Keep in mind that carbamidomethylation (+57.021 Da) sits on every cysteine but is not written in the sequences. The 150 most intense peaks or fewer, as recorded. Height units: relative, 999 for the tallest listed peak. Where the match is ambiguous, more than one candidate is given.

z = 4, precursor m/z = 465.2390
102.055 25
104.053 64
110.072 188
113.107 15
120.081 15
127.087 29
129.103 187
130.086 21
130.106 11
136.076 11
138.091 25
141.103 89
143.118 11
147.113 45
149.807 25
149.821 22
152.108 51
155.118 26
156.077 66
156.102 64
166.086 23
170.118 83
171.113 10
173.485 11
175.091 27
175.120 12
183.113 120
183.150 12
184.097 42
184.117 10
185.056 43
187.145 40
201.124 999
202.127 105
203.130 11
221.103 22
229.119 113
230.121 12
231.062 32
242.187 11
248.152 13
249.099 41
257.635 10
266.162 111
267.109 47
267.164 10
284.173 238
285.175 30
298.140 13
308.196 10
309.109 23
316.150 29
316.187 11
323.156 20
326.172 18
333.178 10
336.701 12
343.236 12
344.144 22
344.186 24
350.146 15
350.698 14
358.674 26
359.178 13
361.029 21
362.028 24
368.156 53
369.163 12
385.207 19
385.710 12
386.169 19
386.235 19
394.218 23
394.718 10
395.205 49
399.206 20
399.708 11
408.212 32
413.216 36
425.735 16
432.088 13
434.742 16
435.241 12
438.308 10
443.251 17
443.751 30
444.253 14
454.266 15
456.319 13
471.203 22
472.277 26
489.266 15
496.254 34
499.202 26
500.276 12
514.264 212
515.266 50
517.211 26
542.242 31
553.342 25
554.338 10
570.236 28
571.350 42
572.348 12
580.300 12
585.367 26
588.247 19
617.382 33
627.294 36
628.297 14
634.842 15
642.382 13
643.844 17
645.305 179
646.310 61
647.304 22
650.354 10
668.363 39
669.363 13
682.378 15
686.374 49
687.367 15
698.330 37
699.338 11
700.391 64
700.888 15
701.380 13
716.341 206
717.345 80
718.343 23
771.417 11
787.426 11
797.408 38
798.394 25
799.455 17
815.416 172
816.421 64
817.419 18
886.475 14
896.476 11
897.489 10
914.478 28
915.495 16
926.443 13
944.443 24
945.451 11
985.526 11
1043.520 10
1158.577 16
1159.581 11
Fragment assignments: imm. E (102.055), imm. M (104.053), imm. H (110.072), y1-H2O+ (129.103), y1-NH3+ (130.086), y1-H2O+ isotope (130.106), VA-CO internal (143.118), y1+ (147.113), VA internal (171.113), a2+ (201.124), a2+ isotope (202.127), a2+ 2nd isotope (203.130), b2+ (229.119), b2+ isotope (230.121), DD internal (231.062), LK internal (242.187), EH-H2O internal (249.099), y4++ (257.635), y2-H2O+ (266.162), EH internal (267.109), y2-H2O+ isotope (267.164), y2+ (284.173), y2+ isotope (285.175), a3+ (316.150), K[hydroxyisobutyryl]E-CO internal (316.187), y5++ (323.156), K[hydroxyisobutyryl]E-H2O internal (326.172), KK[hydroxyisobutyryl] internal (343.236), b3+ (344.144), K[hydroxyisobutyryl]E internal (344.186), TEH-H2O internal (350.146), y6++ (358.674), y6++ isotope (359.178), TEH internal (368.156), TEH internal isotope (369.163), y3-H2O+ (395.205), y7-H2O++ (399.206), y7-H2O++ isotope (399.708), y7++ (408.212), y3+ (413.216), K[hydroxyisobutyryl]EV internal (443.251), KK[hydroxyisobutyryl]E-H2O internal (454.266), LKK[hydroxyisobutyryl] internal (456.319), KK[hydroxyisobutyryl]E internal (472.277), y4-H2O+ (496.254), MTEH internal (499.202), y4+ (514.264), y4+ isotope (515.266), DLKK[hydroxyisobutyryl] internal (571.350), LKK[hydroxyisobutyryl]E internal (585.367), y5-H2O+ (627.294), y5-H2O+ isotope (628.297), y10-H2O++ (634.842), y10++ (643.844), y5+ (645.305), y5+ isotope (646.310), y6-H2O+ (698.330), y6-H2O+ isotope (699.338), y11++ (700.391), y11++ isotope (700.888), y6+ (716.341), y6+ isotope (717.345), y6+ 2nd isotope (718.343), y7-H2O+ (797.408), y7+ (815.416), y7+ isotope (816.421), y7+ 2nd isotope (817.419), b7-H2O+ (896.476), b7+ (914.478), y8-H2O+ (926.443), y8+ (944.443), y8+ isotope (945.451), b8+ (1043.520), y9+ (1158.577), y9+ isotope (1159.581)
Putative peptide: DLDDLKK[hydroxyisobutyryl]EVAMTEHK
Confidence: toss-up
Alternatives: DLDDLK[hydroxyisobutyryl]KEVAMTEHK (long shot)
The fragments leave the site open.
From protein: Sodium/potassium-transporting ATPase subunit alpha-3 (Atp1a3, Q6PIC6)
Protein positions: 21-35
Protein's organism: Mus musculus

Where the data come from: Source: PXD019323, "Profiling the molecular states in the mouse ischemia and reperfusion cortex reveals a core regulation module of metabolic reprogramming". The sample comes from Mus musculus. Proteolysis was carried out with trypsin. Fragmentation: HCD; instrument: Q Exactive Plus.